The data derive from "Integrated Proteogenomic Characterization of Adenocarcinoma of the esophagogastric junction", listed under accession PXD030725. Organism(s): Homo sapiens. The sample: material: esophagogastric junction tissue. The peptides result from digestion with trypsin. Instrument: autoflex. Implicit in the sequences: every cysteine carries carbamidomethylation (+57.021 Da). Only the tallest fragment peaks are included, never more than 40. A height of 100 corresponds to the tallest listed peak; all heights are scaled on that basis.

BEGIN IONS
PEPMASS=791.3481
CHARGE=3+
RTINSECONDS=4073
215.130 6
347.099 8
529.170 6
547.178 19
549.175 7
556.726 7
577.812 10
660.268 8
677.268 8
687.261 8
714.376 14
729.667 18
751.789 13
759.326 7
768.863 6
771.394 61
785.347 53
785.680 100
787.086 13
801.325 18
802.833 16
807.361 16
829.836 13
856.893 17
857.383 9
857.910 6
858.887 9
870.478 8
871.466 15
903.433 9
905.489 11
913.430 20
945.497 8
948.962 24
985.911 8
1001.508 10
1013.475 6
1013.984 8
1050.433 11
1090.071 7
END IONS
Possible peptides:
- EGCEAIVDTGTSLMVGPVDEVR, carrying a calcium ion in place of two protons (+37.947 Da) at an undetermined site | tentative
Interpreted peaks:
- b3, 347.099
- b5-18, 529.170
- b5, 547.178
- b6, 660.268
- y6, 714.376
- b7, 759.326
- y7, 771.394
- prec-18^3, 785.347
- prec-17^3, 785.680
- y15^2, 807.361
- y16^2, 856.893
- y8, 870.478
- y17^2, 913.430
- y18^2, 948.962
- y9, 1001.508
- y19^2, 1013.475
- y19^2+i, 1013.984